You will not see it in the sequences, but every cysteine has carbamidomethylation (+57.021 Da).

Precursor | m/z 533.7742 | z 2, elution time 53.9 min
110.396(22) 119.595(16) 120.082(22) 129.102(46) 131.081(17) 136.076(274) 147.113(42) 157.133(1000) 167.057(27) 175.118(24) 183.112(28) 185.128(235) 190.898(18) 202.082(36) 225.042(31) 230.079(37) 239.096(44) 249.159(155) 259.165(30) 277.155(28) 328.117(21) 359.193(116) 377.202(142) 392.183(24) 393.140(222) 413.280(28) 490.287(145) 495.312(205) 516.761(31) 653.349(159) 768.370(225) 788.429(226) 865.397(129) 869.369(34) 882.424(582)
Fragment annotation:
- y1-H2O, 129.10
- immonium Y, 136.08
- y1, 147.11
- a2, 157.13
- b2, 185.13
- internal-ND-CO, 202.08
- internal-ND, 230.08
- internal-YL-CO, 249.16
- internal-YL, 277.16
- y3-H2O, 359.19
- y3, 377.20
- internal-DYL, 392.18
- internal-NDY, 393.14
- y4, 490.29
- y5, 653.35
- y6, 768.37
- y7-NH3, 865.40
- y7, 882.42
Peptide candidates:
#1 ALNDYLETK (confidence 99%)
PTMs: none
Formula: C47H75N11O17
Matched intensity: 81%
Cleavages seen: 6 of 8
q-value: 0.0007
Order not shown by the fragments: A1-L2, E7-T8

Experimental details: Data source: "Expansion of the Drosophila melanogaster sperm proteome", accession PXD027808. Sampled organism(s): Drosophila melanogaster. Sample details: strain: w1118; material: sperm from seminal vesicles; time: 7 days old; medium: cornmeal medium. The enzyme used for digestion was trypsin. Spectra from Q Exactive.